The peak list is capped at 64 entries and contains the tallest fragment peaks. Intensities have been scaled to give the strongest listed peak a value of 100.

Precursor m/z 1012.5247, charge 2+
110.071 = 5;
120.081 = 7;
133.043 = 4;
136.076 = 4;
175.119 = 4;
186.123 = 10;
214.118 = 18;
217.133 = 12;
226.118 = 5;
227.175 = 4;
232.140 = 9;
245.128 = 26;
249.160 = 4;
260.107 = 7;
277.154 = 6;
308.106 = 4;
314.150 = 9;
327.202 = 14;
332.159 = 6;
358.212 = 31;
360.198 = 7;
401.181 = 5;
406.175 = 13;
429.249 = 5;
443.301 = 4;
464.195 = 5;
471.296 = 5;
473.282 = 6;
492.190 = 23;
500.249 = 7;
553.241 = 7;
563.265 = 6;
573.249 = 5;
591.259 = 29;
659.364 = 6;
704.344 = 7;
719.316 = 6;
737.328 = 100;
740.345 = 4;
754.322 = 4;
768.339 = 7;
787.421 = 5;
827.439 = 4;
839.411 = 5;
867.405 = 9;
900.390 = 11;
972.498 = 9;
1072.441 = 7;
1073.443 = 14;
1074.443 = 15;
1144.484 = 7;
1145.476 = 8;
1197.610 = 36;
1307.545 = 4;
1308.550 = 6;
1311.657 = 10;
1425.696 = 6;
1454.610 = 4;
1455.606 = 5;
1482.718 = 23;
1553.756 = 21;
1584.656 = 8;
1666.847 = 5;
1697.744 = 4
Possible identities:
* PFLLAGNNPQGQQWLQGR - uncertain, 50%
* PFLIAGNNPQGQQWLQGR - uncertain, 50%
The I/L forms fit the peaks equally well.
Annotation (top candidate): {"120.081": "immonium F", "175.119": "y1", "217.133": "a2", "232.140": "y2", "245.128": "b2", "358.212": "b3", "360.198": "y3", "443.301": "a4", "471.296": "b4", "473.282": "y4", "659.364": "y5", "787.421": "y6", "827.439": "b8", "972.498": "y8", "1197.610": "y10", "1311.657": "y11", "1425.696": "y12", "1482.718": "y13", "1553.756": "y14", "1666.847": "y15"}

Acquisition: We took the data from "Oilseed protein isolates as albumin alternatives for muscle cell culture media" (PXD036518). The sample: organism: Brassica napus; material: rapeseed protein isolate; extract: alkaline extraction, acid precipitation, soluble at pH 7.2, ultrafiltration 3 kDa. Proteins were digested with trypsin. Fragment spectra were generated by HCD and measured on Orbitrap Exploris 480.